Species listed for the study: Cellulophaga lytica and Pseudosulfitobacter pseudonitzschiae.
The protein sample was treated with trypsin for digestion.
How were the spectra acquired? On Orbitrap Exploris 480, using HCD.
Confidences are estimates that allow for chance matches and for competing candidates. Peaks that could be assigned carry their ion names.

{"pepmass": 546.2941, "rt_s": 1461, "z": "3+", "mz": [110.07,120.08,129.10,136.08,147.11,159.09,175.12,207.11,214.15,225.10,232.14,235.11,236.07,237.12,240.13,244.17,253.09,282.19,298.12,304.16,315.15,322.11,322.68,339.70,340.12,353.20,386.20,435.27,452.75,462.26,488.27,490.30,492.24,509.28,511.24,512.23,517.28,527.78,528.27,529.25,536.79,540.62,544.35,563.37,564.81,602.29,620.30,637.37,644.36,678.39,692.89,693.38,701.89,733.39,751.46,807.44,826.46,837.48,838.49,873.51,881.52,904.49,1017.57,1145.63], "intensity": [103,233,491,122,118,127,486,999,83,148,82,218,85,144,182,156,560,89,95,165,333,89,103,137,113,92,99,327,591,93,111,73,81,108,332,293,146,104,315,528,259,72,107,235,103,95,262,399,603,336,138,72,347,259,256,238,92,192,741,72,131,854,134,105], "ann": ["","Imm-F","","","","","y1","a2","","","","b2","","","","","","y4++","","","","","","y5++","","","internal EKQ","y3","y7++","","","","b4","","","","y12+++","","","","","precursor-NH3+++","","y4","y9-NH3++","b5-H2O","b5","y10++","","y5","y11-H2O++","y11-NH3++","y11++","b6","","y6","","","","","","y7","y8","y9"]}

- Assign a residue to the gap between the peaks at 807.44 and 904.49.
  The interval measures 97.05 and matches proline (P), residue mass 97.05.

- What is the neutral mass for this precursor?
  Using (m/z − 1.00728) × 3, the mass is 1635.860 Da.

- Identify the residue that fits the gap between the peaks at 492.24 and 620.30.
  The two peaks differ by 128.06; this matches glutamine (Q), residue mass 128.06.

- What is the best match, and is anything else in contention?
  SFEKQLPEDKFLR (99%)